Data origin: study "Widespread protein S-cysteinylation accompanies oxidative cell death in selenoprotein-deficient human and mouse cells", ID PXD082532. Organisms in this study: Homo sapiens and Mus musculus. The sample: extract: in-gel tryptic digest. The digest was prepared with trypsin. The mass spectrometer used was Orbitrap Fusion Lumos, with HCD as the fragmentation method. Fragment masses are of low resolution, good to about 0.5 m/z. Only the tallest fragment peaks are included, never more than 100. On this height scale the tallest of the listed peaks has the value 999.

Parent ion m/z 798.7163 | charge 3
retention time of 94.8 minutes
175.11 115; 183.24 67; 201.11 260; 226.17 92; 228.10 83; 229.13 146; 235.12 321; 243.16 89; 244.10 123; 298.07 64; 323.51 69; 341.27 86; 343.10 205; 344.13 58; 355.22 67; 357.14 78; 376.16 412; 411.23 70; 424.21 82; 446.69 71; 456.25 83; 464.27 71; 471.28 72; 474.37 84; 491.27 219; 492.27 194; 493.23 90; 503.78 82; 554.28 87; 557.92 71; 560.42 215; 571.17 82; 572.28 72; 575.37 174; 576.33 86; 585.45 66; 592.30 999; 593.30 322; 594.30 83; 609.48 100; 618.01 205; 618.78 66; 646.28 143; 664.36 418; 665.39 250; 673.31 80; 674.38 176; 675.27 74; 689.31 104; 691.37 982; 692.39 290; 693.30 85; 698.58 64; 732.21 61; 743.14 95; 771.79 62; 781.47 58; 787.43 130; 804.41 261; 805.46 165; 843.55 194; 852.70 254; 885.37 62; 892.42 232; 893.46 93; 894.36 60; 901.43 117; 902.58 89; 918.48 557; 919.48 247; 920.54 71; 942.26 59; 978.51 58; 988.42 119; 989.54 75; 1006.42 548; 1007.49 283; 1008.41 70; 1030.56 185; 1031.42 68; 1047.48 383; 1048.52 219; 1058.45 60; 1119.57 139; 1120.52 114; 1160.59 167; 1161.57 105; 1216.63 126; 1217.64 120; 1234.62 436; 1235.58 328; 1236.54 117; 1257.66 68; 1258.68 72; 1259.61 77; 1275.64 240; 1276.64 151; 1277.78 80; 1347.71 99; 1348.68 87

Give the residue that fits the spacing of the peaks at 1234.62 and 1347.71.
The gap comes to 113.09. The residue that fits is leucine or isoleucine (L/I), residue mass 113.08.

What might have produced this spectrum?
HPSAVTAC(nem)NLDLENLVTDSNR
Estimated confidence: 99%
Other possibilities: none in contention

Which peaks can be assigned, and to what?
ion	m/z
y(5)	592.30
y(6)	691.37
y(8)	918.48
b(9)	1006.42
b(11)	1234.62
b(7)	664.36
y(3)	376.16
y(9)	1047.48
b(11) 13C	1235.58
b(2)	235.12
y(6) 13C	692.39
b(9) 13C	1007.49
y(7)	804.41
b(15)(2+)	852.70
y(8) 13C	919.48
y(11)	1275.64
b(8)	892.42
y(9) 13C	1048.52
y(4)	491.27
b(10)(2+)	560.42
b(11)(2+)	618.01
b(15)-H2O(2+)	843.55
b(12)(2+) or y(6)-NH3	674.38
y(10)	1160.59
y(7) 13C	805.46
y(11) 13C	1276.64
b(7)-H2O	646.28
b(10)	1119.57
b(9)-H2O	988.42
y(15)(2+) or y(8)-NH3	901.43
y(1)	175.11
b(10) 13C	1120.52
y(10) 13C	1161.57
b(12)	1347.71
b(8) 13C	893.46
b(12) 13C	1348.68
b(9)(2+)	503.78
y(6)-H2O	673.31
b(9)-H2O 13C	989.54
y(11)-NH3	1258.68
b(8)(2+)	446.69
a(5)	464.27
y(11)-H2O	1257.66
a(9)	978.51

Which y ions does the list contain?
y1, y3, y4, y5, y6, y7, y8, y9, y10 and y11.

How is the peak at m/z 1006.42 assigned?
Peak m/z 1006.42 -> b(9): the first 9 residues (HPSAVTACN), charge 1+.

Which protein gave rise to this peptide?
Coatomer subunit gamma-1 (COPG1, Q9Y678, Homo sapiens), residues 318 to 338; the same sequence is also encoded elsewhere (other genes: 1).

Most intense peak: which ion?
The m/z 592.30 peak is y(5), meaning the last 5 residues (TDSNR), charge 1+.